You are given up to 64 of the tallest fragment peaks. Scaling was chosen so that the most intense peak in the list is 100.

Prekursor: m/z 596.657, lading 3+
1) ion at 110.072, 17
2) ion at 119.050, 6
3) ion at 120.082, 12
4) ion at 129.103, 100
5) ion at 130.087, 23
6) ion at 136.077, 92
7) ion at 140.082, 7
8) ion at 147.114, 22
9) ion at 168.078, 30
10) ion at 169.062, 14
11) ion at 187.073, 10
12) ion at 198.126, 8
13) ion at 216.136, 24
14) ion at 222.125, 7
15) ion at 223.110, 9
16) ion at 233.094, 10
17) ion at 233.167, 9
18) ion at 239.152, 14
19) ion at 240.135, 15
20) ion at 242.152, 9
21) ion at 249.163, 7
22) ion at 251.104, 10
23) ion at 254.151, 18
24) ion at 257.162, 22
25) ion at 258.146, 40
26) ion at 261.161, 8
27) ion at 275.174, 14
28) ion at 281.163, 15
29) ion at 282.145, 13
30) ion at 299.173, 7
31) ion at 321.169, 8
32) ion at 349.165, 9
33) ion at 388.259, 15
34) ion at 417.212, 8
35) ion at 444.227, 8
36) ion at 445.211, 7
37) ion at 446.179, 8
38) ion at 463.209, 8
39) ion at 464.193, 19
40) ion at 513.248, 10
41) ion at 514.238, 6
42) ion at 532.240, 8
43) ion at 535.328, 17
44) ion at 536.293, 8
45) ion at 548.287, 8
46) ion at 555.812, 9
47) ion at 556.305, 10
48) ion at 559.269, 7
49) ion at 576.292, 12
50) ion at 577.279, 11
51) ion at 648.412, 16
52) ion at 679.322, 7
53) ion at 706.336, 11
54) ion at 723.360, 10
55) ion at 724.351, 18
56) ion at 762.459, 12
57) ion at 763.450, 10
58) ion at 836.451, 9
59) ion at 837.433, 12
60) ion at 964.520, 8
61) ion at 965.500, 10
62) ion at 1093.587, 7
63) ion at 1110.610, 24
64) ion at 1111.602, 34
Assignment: QGIYSKPGGHN[Deamidated]LFIQK (confidence 0.90) / QGIYSKPGGHNLFIQK selected as M+1 (confidence 0.05)
Modified residues: deamidation on N11; Chemical formula: C82H126N22O23; Calculated mass: 1786.9366 Da; Explained intensity: 69%; Bond coverage: 7 of 15; Residues whose order the peaks leave open: Q1-I3, Y4-K6, P7-N11
Assignments for the first candidate: {"immonium H": 110.072, "immonium F": 120.082, "y1-H2O+": 129.103, "y1-NH3+": 130.087, "immonium Y": 136.077, "y1+": 147.114, "b2-H2O+": 168.078, "b2-NH3+": 169.062, "int(SK-H2O)": 198.126, "int(SK)": 216.136, "int(YS-CO)": 223.110, "int(YS-H2O)": 233.094, "int(LF-CO)": 233.167, "int(IQ)": 242.152, "int(YS)": 251.104, "y2-H2O+": 257.162, "y2-NH3+": 258.146, "int(LF)": 261.161, "y2+": 275.174, "b3-H2O+": 281.163, "b3-NH3+": 282.145, "b3+": 299.173, "int(PGGH)": 349.165, "y3+": 388.259, "b4-H2O+": 444.227, "b4-NH3+": 445.211, "int(PGGHN[Deamidated])": 464.193, "int(HN[Deamidated]LF)": 513.248, "b5-NH3+": 532.240, "y4+": 535.328, "y10++": 556.305, "int(PGGHN[Deamidated]L)": 577.279, "y5+": 648.412, "y10+": 1111.602}

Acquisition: The sample was sourced from Homo sapiens. For digestion, trypsin was used. Fragmentation was done with HCD.